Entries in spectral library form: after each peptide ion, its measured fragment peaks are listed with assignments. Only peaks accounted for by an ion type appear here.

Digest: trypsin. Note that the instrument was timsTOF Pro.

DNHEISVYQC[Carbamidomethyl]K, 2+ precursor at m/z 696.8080
productMz:290.1142; abundance:89; id:y2-NH3
productMz:307.1406; abundance:188; id:y2
productMz:349.1252; abundance:57; id:b3-H2O
productMz:350.1074; abundance:139; id:b3-NH3
productMz:367.1306; abundance:379; id:b3
productMz:417.1856; abundance:77; id:y3-H2O
productMz:418.1714; abundance:194; id:y3-NH3
productMz:435.1970; abundance:198; id:y3
productMz:468.1756; abundance:106; id:a4
productMz:478.1653; abundance:60; id:b4-H2O
productMz:479.1498; abundance:108; id:b4-NH3
productMz:479.7083; abundance:48; id:b8(2+)
productMz:496.1725; abundance:999; id:b4
productMz:534.7369; abundance:43; id:b9-H2O(2+)
productMz:573.7570; abundance:55; id:y9-NH3(2+)
productMz:581.2318; abundance:80; id:y4-NH3
productMz:582.2706; abundance:632; id:y9(2+)
productMz:591.2408; abundance:56; id:b5-H2O
productMz:592.2278; abundance:124; id:b5-NH3
productMz:598.2623; abundance:370; id:y4
productMz:609.2565; abundance:583; id:b5
productMz:639.2933; abundance:119; id:y10(2+)
productMz:639.7907; abundance:134; id:y10(2+) M+1
productMz:678.2753; abundance:287; id:b6-H2O
productMz:687.7994; abundance:187; id:prec-H2O(2+)
productMz:688.2931; abundance:616; id:prec-NH3(2+)
productMz:777.3409; abundance:526; id:b7-H2O
productMz:778.3225; abundance:49; id:b7-NH3
productMz:784.3585; abundance:613; id:y6
productMz:795.3569; abundance:130; id:b7
productMz:897.4394; abundance:549; id:y7
productMz:1026.4822; abundance:466; id:y8
productMz:1069.4552; abundance:47; id:b9-NH3
productMz:1086.4747; abundance:88; id:b9
Chance of being right: 0.99